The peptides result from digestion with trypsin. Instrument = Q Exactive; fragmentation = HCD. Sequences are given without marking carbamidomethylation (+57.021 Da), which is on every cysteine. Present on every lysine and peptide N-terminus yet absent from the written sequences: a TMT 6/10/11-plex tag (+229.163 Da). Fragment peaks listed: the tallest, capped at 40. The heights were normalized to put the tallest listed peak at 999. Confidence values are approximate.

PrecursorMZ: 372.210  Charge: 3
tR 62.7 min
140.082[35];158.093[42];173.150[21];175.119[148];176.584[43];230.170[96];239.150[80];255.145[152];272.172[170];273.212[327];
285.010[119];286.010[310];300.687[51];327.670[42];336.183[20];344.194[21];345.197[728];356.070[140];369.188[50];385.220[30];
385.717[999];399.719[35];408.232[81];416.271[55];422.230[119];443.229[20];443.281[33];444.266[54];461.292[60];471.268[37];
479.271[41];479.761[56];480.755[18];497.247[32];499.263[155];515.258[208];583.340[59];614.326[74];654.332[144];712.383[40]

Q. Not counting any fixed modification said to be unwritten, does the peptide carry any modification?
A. No modifications to list.

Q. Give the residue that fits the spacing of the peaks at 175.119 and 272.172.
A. The step is 97.053; proline (P) has residue mass 97.053 and matches it.

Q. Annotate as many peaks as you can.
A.
- y1-NH3, 158.093
- y1, 175.119
- tag ion, 230.170
- y2-NH3, 255.145
- y2, 272.172
- b3^2, 300.687
- y5-NH3^2, 327.670
- y5^2, 336.183
- b1, 345.197
- y3-NH3, 369.188
- internal-VRE, 385.220
- y6^2, 385.717
- a2, 416.271
- b5^2, 422.230
- b2, 444.266
- y4-H2O, 497.247
- internal-VREN, 499.263
- y4, 515.258
- b3-NH3, 583.340
- y5-NH3, 654.332
- b4-NH3, 712.383

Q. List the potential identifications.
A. DVRENPR [very strong, 99%]

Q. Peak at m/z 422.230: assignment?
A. The peak at m/z 422.230 comes from b5^2, that is, the first 5 residues (DVREN), charge 2+.

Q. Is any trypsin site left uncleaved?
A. No cut occurred after R3, so the count is 1.